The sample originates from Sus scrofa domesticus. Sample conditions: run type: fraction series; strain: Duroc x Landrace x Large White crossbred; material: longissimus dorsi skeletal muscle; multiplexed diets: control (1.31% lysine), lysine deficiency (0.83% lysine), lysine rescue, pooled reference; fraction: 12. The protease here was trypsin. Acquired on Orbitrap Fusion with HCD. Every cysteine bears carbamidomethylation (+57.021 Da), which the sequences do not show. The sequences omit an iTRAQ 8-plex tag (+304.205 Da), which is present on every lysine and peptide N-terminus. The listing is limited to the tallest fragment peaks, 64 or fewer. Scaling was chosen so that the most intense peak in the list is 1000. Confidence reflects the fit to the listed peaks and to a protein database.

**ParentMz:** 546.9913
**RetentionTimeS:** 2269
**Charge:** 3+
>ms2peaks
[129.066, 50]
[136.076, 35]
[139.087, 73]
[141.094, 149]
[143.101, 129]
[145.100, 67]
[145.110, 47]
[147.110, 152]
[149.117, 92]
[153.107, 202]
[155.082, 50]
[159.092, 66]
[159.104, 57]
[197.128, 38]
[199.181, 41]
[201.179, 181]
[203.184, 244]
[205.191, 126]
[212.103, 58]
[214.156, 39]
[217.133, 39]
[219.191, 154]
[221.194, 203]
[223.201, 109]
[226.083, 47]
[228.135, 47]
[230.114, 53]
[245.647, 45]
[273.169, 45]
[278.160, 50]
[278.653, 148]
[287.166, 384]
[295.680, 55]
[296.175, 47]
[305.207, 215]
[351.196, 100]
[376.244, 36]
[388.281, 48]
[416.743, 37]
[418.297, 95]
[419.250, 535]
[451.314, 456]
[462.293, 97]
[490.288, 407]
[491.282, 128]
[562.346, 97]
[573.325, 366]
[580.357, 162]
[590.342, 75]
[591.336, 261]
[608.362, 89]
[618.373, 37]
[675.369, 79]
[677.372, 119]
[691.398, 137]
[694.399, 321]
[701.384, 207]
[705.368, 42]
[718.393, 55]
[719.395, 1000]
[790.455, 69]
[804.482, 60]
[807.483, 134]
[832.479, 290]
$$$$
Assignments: y1 = 451.314 | y2 = 580.357 | y3 = 694.399 | y4 = 807.483 | b1 = 419.250 | b2 = 490.288 | b3 = 591.336 | b4 = 719.395 | b5 = 832.479 | y2-H2O = 562.346 | y3-NH3 = 677.372 | y4-NH3 = 790.455 | b3-H2O = 573.325 | b4-H2O = 701.384 | a2 = 462.293 | a4 = 691.398 | a5 = 804.482 | TQ-H2O internal = 212.103 | LN internal = 228.135 | TQ internal = 230.114
Likeliest peptide: NATQILNEK (0.99)
Modified residues: only the fixed ones
Formula: C57[13C]14H123N19[15N]2O22
Intensity explained: 54%
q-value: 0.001
Precursor neutral mass: 1637.952 Da
Order not shown by the fragments: none